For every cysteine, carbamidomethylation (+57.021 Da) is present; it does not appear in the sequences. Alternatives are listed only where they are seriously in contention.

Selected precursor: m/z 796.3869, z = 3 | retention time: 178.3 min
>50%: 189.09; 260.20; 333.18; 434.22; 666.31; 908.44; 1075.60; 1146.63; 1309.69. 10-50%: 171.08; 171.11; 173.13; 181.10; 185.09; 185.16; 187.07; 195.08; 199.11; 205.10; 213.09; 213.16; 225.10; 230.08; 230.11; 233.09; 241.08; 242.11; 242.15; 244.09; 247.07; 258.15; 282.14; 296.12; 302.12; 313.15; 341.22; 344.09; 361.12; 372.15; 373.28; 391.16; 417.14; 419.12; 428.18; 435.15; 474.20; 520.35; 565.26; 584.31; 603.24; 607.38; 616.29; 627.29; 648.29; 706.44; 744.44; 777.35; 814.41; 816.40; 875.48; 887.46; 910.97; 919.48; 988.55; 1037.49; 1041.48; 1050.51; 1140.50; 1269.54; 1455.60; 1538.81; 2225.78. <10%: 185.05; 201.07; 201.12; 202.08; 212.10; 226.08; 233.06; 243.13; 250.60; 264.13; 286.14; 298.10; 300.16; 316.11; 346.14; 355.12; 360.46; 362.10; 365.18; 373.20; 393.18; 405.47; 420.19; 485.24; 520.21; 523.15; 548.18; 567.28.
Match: STMDNPTTTQYASLMHSFILK with an M+1 precursor
Chance of being right: 90%
Calculated mass: 2385.1345 Da; Intensity explained: 32%; Cleavages seen: 14 of 20; Source protein: Dynein light chain roadblock-type 1 (DYNLRB1, Q9NP97); Residues: 32-52; Neutral mass: 2386.139 Da (M+1 peak)
Fragment assignments: 260.20 [y2], 1309.69 [y11], 1075.60 [y9], 1146.63 [y10], 189.09 [b2], 875.48 [y7], 607.38 [y5], 744.44 [y6], 302.12 [b3-H2O], 919.48 [y16^2+], 361.12 [internal-MDN], 435.15 [b4], 1538.81 [y13], 282.14 [internal-PTT-H2O], 520.35 [y4], 373.28 [y3], 988.55 [y8], 417.14 [b4-H2O], 171.08 [b2-H2O], 910.97 [y16-NH3^2+], 428.18 [internal-DNPT], 313.15 [internal-NPT], 393.18 [internal-TQY], 300.16 [internal-PTT]

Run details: The specimen is from Homo sapiens. Conditions of this sample: material: colon mucosa biopsy; clinical group: rheumatoid arthritis, gastrointestinal healthy; method: label-free LC-MS/MS, Q Exactive Plus, positive DDA. Enzyme used for proteolysis: trypsin. Dissociation method: HCD.